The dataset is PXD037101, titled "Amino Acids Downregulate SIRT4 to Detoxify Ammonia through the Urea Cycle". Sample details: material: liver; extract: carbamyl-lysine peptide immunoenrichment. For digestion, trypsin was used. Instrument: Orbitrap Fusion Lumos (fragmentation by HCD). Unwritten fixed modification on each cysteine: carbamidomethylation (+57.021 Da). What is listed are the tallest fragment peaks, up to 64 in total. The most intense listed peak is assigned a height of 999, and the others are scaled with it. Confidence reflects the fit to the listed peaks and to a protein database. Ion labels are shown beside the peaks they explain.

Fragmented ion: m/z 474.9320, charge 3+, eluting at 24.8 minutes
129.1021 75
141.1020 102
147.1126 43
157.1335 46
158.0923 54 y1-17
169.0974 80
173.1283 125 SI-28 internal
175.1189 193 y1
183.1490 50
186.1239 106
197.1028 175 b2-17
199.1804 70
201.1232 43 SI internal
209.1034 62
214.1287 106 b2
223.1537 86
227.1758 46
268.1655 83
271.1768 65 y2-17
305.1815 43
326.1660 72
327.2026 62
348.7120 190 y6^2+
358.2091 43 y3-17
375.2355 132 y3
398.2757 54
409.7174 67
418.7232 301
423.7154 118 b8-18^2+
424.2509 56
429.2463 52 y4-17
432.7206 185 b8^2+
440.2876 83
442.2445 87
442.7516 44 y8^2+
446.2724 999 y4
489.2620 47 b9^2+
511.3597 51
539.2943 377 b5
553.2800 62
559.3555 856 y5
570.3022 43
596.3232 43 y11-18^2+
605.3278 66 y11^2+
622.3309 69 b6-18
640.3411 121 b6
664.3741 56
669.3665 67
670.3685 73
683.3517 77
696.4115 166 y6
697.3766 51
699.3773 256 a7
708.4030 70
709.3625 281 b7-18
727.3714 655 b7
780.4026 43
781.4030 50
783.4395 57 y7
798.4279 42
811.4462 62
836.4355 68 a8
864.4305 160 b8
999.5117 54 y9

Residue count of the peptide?
Its length is 13 residues.

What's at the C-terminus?
The residue is arginine (R).

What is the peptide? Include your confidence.
GRPLDTSHIASIR
Match probability: 99%
Not ruled out: none close

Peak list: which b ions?
b2, b5, b6, b7, b8 and b9.

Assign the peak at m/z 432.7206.
The m/z 432.7206 peak is b8^2+, meaning the first 8 residues (GRPLDTSH), charge 2+.